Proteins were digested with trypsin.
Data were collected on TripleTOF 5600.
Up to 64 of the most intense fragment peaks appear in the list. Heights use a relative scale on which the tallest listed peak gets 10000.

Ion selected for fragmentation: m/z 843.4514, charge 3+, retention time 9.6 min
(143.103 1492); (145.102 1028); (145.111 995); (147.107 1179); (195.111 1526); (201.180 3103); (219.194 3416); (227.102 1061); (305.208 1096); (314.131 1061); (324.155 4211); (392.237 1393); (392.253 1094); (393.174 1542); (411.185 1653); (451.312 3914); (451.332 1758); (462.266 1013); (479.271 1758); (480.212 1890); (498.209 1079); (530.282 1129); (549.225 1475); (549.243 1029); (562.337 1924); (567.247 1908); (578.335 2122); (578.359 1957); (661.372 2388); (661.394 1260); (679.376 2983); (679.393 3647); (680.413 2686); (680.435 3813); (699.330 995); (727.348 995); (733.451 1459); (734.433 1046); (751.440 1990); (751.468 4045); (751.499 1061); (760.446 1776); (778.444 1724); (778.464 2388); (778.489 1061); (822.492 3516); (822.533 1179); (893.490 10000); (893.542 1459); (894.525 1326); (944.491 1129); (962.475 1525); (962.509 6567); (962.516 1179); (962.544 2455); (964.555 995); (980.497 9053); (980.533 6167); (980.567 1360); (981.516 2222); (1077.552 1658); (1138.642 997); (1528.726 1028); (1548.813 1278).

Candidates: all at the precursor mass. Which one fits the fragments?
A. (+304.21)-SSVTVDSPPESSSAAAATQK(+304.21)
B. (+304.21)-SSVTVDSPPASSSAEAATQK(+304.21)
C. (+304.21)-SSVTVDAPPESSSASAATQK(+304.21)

A, i.e. (+304.21)-SSVTVDSPPESSSAAAATQK(+304.21). Matched b and y ions stand at 15 for A, 12 for B and 10 for C.

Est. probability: 99%
Assigned peaks: 195.111 int. PP, 227.102 int. PE, 324.155 int. PPE, 411.185 int. SPPE, 451.312 y1, 479.271 b2, 578.335 b3, 661.372 b4-H2O, 679.393 b4, 680.435 y3, 733.451 y4-H2O, 734.433 y4-NH3, 751.468 y4, 760.446 b5-H2O, 778.464 b5, 822.492 y5, 893.490 b6, 893.542 y6, 962.509 b7-H2O, 964.555 y7, 980.533 b7, 1077.552 b8, 1138.642 y9, 1548.813 y13